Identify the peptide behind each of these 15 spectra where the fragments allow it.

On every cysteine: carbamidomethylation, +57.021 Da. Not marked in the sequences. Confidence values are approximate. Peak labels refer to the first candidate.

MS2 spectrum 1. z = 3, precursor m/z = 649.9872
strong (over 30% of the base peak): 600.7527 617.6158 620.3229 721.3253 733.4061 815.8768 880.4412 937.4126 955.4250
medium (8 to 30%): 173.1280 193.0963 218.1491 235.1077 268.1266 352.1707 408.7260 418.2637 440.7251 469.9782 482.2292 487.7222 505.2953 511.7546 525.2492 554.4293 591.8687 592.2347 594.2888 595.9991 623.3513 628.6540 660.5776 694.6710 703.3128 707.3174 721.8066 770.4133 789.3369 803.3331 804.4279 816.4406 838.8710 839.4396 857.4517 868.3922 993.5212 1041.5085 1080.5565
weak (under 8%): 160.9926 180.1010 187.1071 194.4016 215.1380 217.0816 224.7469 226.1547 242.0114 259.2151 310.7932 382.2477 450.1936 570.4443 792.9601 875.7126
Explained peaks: 218.1491: y2; 418.2637: y4; 505.2953: y5; 620.3229: y6; 733.4061: y7; 880.4412: y8; 440.7251: y8^2+; 993.5212: y9; 1080.5565: y10; 226.1547: b2; 721.3253: b7; 868.3922: b8; 955.4250: b9; 816.4406: y8-64; 408.7260: y8-64^2+; 623.3513: b7-98; 703.3128: b7-18; 770.4133: b8-98; 857.4517: b9-98; 937.4126: b9-18; 628.6540: p-64^3+; 235.1077: int. FS
Best candidate: KPS[Phospho]GTGLFSLM[Oxidation]IDSSIAK, probability 0.70 or KPSGT[Phospho]GLFSLM[Oxidation]IDSSIAK, probability 0.30
Measured neutral mass: 1946.940 Da

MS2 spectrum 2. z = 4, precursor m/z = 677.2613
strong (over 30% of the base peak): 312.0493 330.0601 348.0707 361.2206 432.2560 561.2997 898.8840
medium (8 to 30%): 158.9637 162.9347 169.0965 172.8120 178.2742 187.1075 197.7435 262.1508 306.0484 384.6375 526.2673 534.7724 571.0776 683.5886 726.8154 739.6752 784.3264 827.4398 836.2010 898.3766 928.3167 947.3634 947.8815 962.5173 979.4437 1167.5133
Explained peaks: none
Best candidate: unidentified
Measured neutral mass: 2705.016 Da

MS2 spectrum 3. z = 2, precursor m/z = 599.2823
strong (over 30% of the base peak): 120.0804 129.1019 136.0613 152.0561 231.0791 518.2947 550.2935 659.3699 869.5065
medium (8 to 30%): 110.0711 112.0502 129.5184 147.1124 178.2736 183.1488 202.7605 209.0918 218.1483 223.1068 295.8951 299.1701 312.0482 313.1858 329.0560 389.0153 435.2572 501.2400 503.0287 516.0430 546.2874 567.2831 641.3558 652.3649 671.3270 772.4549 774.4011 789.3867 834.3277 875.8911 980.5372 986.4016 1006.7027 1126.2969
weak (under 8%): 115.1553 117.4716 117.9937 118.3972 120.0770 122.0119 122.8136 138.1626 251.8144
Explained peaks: 147.1124: y1; 218.1483: y2; 546.2874: y5; 659.3699: y6; 772.4549: y7; 869.5065: y8; 435.2572: y8^2+; 329.0560: b2; 129.1019: y1-18; 641.3558: y6-18; 231.0791: b2-98; 550.2935: p-98^2+; 567.2831: p-64^2+; 313.1858: int. LQA; 652.3649: int. PLLQAE
Best candidate: M[Oxidation]T[Phospho]PLLQAEAK, probability 0.99
Calculated monoisotopic mass: 1196.5512 Da; Measured neutral mass: 1196.550 Da; Residues the ladder does not order: M1-T2, Q6-E8

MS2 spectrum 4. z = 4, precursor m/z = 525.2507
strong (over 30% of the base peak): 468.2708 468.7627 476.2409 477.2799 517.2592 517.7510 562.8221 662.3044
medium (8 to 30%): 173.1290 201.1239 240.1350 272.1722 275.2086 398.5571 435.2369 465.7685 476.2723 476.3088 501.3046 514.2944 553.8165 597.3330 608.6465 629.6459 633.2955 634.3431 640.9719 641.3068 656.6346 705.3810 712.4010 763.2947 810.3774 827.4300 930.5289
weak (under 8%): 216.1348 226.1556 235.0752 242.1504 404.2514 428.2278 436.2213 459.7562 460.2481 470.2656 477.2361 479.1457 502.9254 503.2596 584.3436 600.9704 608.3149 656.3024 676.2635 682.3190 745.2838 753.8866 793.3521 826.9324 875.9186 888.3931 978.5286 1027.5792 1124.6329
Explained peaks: 275.2086: y2; 404.2514: y3; 634.3431: y5; 705.3810: y6; 930.5289: y8; 465.7685: y8^2+; 1027.5792: y9; 514.2944: y9^2+; 1124.6329: y10; 562.8221: y10^2+; 753.8866: y13^2+; 502.9254: y13^3+; 875.9186: y15^2+; 633.2955: y16^3+; 662.3044: y17^3+; 201.1239: b2; 553.8165: y10-18^2+; 597.3330: y11-98^2+; 826.9324: y15-98^2+; 173.1290: a2; 479.1457: int. SM[Oxidation]ED; 503.2596: y13^3+ isotope; 827.4300: y15-98^2+ isotope
Best candidate: LSM[Oxidation]EDSKS[Phospho]PPPKATEEKK, probability 0.90 or LSM[Oxidation]EDS[Phospho]KSPPPKATEEKK, probability 0.05
Calculated monoisotopic mass: 2096.9701 Da; Measured neutral mass: 2096.974 Da; Residues the ladder does not order: E4-D5, S6-S8, P11-K12, T14-E15

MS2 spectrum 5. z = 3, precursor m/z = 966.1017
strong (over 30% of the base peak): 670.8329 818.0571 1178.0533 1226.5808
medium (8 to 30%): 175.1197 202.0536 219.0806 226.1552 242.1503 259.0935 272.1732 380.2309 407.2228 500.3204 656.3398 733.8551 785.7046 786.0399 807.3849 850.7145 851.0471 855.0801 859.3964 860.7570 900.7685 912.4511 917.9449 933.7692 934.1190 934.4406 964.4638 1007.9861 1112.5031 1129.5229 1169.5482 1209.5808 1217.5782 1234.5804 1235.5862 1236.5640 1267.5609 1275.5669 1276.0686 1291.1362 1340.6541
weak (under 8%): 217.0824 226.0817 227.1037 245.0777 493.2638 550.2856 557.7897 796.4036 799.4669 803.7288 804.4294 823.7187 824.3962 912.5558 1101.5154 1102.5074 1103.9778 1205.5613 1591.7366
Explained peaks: 175.1197: y1; 407.2228: y7^2+; 493.2638: y9^2+; 557.7897: y10^2+; 1340.6541: y12; 670.8329: y12^2+; 1275.5669: y24^2+; 850.7145: y24^3+; 219.0806: b2; 796.4036: y7-17; 1226.5808: y11-17; 733.8551: y14-98^2+; 807.3849: y15-98^2+; 964.4638: y18-98^2+; 1007.9861: y19-98^2+; 1112.5031: y20-18^2+; 1129.5229: y22-98^2+; 1178.0533: y23-98^2+; 380.2309: b4-64; 851.0471: y24^3+ isotope; 1276.0686: y24^2+ isotope
Best candidate: AM[Oxidation]KPPGGESSNLFGS[Phospho]PEEATPSSRPNR, probability 0.98
Calculated monoisotopic mass: 2895.2859 Da; Measured neutral mass: 2895.283 Da; Residues the ladder does not order: A1-M2, P4-S15, P16-E17, A19-T20, P21-N26

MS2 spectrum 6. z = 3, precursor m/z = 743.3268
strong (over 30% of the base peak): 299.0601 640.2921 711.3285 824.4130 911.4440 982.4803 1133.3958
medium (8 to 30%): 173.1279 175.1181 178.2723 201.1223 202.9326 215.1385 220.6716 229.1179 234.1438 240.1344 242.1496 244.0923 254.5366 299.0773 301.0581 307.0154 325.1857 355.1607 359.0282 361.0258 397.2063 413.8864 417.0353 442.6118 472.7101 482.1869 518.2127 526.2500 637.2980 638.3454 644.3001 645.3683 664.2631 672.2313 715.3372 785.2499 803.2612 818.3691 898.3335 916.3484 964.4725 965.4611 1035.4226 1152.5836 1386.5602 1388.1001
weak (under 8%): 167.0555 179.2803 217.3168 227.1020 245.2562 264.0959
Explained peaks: 234.1438: y2; 397.2063: y3; 526.2500: y4; 640.2921: y5; 711.3285: y6; 824.4130: y7; 911.4440: y8; 982.4803: y9; 1152.5836: y11; 803.2612: b7; 916.3484: b8; 1133.3958: b10; 964.4725: y9-18; 965.4611: y9-17; 785.2499: b7-18; 818.3691: b8-98; 898.3335: b8-18; 1035.4226: b10-98; 518.2127: b10-98^2+; 173.1279: int. SL-28; 201.1223: int. SL; 242.1496: int. GLA; 244.0923: int. NE
Best candidate: KMSS[Phospho]DSSLCGLASLANEYSK, probability 0.45 or KMS[Phospho]SDSSLCGLASLANEYSK, probability 0.35 or KMSSDS[Phospho]SLCGLASLANEYSK, probability 0.15
Measured neutral mass: 2226.959 Da

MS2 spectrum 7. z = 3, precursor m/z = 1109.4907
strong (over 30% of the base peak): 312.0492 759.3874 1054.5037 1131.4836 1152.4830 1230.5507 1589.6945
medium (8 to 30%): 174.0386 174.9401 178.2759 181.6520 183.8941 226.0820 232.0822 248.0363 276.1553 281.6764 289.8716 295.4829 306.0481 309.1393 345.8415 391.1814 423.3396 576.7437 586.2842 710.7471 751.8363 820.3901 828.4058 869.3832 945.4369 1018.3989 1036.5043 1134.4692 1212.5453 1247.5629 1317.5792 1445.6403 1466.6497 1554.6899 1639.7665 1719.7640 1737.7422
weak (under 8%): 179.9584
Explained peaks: none
Best candidate: none found
Measured neutral mass: 3325.450 Da

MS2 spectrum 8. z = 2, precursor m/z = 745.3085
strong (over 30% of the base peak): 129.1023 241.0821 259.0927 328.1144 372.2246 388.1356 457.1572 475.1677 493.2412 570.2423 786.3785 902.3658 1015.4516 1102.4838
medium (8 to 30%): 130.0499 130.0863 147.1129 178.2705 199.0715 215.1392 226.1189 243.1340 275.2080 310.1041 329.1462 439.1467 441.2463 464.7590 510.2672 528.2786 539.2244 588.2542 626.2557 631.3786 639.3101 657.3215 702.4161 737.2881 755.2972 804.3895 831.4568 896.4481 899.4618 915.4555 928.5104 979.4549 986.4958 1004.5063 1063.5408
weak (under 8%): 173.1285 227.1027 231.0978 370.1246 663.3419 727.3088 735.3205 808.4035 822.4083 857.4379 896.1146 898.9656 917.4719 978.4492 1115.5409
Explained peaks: 147.1129: y1; 372.2246: y3; 539.2244: y4; 626.2557: y5; 755.2972: y6; 902.3658: y7; 1015.4516: y8; 1102.4838: y9; 130.0499: b1; 259.0927: b2; 388.1356: b3; 475.1677: b4; 588.2542: b5; 735.3205: b6; 129.1023: y1-18; 130.0863: y1-17; 441.2463: y4-98; 528.2786: y5-98; 657.3215: y6-98; 737.2881: y6-18; 804.3895: y7-98; 917.4719: y8-98; 1004.5063: y9-98; 241.0821: b2-18; 370.1246: b3-18; 457.1572: b4-18; 570.2423: b5-18; 231.0978: a2; 226.1189: int. PQ
Best candidate: [Acetyl]-SEESLFESS[Phospho]PQK, probability 0.99
Calculated monoisotopic mass: 1488.6021 Da; Measured neutral mass: 1488.602 Da; Residues the ladder does not order: P10-Q11

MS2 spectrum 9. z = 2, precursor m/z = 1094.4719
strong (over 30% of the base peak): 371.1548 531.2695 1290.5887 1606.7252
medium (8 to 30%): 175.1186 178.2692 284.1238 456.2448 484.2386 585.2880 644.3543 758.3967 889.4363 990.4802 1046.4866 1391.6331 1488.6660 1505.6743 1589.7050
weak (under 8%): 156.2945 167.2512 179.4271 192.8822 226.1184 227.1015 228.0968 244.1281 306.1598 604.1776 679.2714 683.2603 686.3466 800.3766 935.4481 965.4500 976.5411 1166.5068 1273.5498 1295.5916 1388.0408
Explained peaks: 175.1186: y1; 306.1598: y2; 531.2695: y4; 644.3543: y5; 758.3967: y6; 889.4363: y7; 990.4802: y8; 1290.5887: y11; 1391.6331: y12; 1505.6743: y13; 1606.7252: y14; 683.2603: b6; 1273.5498: y11-17; 1488.6660: y13-17; 1589.7050: y14-17; 284.1238: b3-98; 371.1548: b4-98; 484.2386: b5-98; 585.2880: b6-98; 800.3766: b8-98; 226.1184: int. PQ
Best candidate: [Acetyl]-TS[Phospho]ASITNTGNETMNLPQMR, probability 0.50 or [Acetyl]-TSAS[Phospho]ITNTGNETMNLPQMR, probability 0.30 or [Acetyl]-T[Phospho]SASITNTGNETMNLPQMR, probability 0.15
Measured neutral mass: 2186.929 Da

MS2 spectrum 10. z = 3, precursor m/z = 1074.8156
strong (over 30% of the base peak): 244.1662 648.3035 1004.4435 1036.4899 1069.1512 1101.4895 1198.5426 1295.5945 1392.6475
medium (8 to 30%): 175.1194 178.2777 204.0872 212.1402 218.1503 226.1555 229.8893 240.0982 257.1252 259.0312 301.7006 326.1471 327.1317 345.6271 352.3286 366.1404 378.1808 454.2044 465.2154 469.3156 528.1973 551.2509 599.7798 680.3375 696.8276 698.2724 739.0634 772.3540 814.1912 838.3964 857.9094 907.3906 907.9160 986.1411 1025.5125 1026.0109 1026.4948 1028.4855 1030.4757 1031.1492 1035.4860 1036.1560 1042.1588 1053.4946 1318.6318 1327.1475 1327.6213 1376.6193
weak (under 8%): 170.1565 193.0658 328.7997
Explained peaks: none
Best candidate: not identified
Measured neutral mass: 3221.425 Da

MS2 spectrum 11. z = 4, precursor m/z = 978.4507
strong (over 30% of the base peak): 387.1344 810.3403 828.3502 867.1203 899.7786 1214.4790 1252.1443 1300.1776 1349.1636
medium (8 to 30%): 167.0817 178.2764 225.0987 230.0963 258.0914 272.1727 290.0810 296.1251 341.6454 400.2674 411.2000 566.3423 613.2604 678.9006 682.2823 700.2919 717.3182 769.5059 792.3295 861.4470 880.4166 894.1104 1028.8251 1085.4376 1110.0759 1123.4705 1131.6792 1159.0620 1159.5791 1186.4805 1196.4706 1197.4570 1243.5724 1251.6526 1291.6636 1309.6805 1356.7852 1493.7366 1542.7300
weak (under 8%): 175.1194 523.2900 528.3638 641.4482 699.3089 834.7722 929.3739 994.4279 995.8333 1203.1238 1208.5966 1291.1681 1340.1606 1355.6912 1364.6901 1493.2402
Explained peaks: 175.1194: y1; 272.1727: y2; 400.2674: y3; 528.3638: y4; 641.4482: y5; 769.5059: y6; 1131.6792: y9; 566.3423: y9^2+; 1356.7852: y11; 678.9006: y11^2+; 1159.0620: y20^2+; 1208.5966: y21^2+; 1349.1636: y24^2+; 899.7786: y24^3+; 225.0987: b2; 411.2000: b4; 613.2604: b6; 700.2919: b7; 828.3502: b8; 1085.4376: b10; 1214.4790: b11; 1110.0759: y20-98^2+; 1203.1238: y22-98^2+; 1251.6526: y23-98^2+; 1300.1776: y24-98^2+; 1340.1606: y24-18^2+; 1364.6901: y25-98^2+; 1493.2402: y27-98^2+; 682.2823: b7-18; 341.6454: b7-18^2+; 810.3403: b8-18; 1196.4706: b11-18; 1197.4570: b11-17; 1186.4805: a11; 230.0963: int. PC-28; 258.0914: int. PC; 290.0810: int. CE; 387.1344: int. PCE; 1159.5791: y20^2+ isotope; 1252.1443: y23-98^2+ isotope; 1493.7366: y27-98^2+ isotope
Best candidate: HSSVSDSQPCEPPSVGTEYSQGAS[Phospho]PQPQHQLKKPR, probability 0.45 or HSSVSDSQPCEPPSVGTEYS[Phospho]QGASPQPQHQLKKPR, probability 0.35 or HSSVSDSQPCEPPSVGT[Phospho]EYSQGASPQPQHQLKKPR, probability 0.15
Measured neutral mass: 3909.774 Da

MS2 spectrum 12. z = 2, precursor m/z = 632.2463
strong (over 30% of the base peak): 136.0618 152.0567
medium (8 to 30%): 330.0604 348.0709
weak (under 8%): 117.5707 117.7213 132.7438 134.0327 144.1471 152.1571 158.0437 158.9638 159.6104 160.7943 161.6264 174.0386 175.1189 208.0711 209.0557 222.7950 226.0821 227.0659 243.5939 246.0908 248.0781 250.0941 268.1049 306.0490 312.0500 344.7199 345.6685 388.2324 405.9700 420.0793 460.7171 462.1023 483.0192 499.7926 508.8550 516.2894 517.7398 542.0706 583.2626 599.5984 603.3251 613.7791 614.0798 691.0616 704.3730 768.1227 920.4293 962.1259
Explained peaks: none
Best candidate: unidentified
Measured neutral mass: 1262.478 Da

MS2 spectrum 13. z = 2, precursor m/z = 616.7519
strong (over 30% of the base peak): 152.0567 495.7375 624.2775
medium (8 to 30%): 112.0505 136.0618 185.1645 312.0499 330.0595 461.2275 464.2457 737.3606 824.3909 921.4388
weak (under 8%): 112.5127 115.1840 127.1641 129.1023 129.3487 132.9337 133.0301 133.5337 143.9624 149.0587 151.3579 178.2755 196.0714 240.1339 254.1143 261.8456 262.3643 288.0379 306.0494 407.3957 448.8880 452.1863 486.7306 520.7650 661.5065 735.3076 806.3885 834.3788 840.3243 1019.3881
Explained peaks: 464.2457: y4; 624.2775: y5; 737.3606: y6; 824.3909: y7; 921.4388: y8; 461.2275: y8^2+; 806.3885: y7-18; 495.7375: y9-98^2+
Best candidate: GSS[Phospho]PSLCSTTR, probability 0.98
Calculated monoisotopic mass: 1231.4904 Da; Measured neutral mass: 1231.489 Da; Residues the ladder does not order: G1-S3, S8-R11

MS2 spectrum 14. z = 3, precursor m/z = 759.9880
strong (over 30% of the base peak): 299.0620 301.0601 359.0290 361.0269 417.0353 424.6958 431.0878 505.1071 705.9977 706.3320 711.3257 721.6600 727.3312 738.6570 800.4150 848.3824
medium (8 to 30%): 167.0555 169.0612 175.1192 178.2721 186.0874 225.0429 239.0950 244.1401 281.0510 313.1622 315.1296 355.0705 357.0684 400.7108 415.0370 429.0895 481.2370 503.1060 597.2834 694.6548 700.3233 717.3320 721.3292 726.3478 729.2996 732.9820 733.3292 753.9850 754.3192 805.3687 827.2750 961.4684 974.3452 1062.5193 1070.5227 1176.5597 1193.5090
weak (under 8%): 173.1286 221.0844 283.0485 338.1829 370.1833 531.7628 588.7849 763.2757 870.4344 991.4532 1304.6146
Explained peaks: 175.1192: y1; 338.1829: y2; 597.2834: y4; 711.3257: y5; 848.3824: y6; 424.6958: y6^2+; 961.4684: y7; 481.2370: y7^2+; 1062.5193: y8; 531.7628: y8^2+; 1176.5597: y9; 588.7849: y9^2+; 1304.6146: y10; 726.3478: y11^2+; 244.1401: b2; 827.2750: b7; 974.3452: b8; 313.1622: b3-98; 370.1833: b4-98; 729.2996: b7-98; 763.2757: b7-64; 727.3312: p-98^3+; 738.6570: p-64^3+; 753.9850: p-18^3+; 754.3192: p-17^3+
Best candidate: RSS[Phospho]GPM[Oxidation]DFQNTIHNMQYR, probability 0.80 or RS[Phospho]SGPM[Oxidation]DFQNTIHNMQYR, probability 0.20
Measured neutral mass: 2276.942 Da

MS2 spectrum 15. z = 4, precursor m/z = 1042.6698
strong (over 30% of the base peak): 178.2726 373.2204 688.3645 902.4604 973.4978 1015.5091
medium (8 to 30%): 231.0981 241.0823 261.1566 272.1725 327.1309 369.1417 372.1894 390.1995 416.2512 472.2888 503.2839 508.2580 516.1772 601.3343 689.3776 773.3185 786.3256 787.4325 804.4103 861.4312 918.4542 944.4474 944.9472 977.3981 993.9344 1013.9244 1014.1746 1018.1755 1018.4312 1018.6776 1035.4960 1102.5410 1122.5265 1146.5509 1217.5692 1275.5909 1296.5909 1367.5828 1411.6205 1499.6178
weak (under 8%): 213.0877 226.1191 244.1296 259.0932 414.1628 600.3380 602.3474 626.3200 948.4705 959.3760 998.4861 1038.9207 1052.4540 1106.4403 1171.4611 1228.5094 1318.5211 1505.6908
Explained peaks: none
Best candidate: unknown
Measured neutral mass: 4166.650 Da

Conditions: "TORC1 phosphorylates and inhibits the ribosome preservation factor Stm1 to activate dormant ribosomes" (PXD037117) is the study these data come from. The study's record names Saccharomyces cerevisiae and Homo sapiens. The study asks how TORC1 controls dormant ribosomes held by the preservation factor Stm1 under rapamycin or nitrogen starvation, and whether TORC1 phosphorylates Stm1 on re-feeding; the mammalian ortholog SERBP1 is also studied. For these measurements the instrument was Orbitrap Fusion Lumos.